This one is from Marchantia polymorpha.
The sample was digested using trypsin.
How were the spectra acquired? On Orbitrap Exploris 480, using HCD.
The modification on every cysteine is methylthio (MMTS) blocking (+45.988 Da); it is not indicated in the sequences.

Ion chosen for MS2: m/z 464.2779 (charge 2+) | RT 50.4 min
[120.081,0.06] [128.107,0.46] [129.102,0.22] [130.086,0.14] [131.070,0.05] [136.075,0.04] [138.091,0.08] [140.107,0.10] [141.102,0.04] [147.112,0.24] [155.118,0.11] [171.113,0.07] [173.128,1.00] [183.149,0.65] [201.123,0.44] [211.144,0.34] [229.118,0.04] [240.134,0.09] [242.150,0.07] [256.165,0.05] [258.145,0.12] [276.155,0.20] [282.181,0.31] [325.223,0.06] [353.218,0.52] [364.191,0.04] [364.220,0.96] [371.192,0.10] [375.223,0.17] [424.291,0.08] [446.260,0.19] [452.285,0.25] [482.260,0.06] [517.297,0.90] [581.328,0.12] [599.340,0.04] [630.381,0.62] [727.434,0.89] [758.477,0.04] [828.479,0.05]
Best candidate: VTPLAAVEK (very high, 99%)
Mods: none
Formula: C42H74N10O13
Calculated monoisotopic mass: 926.5437 Da
Bond coverage: 8 of 8
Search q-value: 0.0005
Precursor neutral mass: 926.541 Da
Peak assignments: a2 = 173.128, y7^2 = 364.220, y5 = 517.297, y7 = 727.434, int(PL-CO) = 183.149, y6 = 630.381, int(PLAA) = 353.218, b2 = 201.123, int(PL) = 211.144, int(PLA) = 282.181, int(PLAAV) = 452.285, y1 = 147.112, y1-H2O = 129.102, y2 = 276.155, y4 = 446.260, y3 = 375.223, y1-NH3 = 130.086, y2-H2O = 258.145, int(PLAAVE) = 581.328, int(AAVE) = 371.192, int(AV) = 171.113, int(AAV) = 242.150, y8 = 828.479, int(LAA) = 256.165, int(VE) = 229.118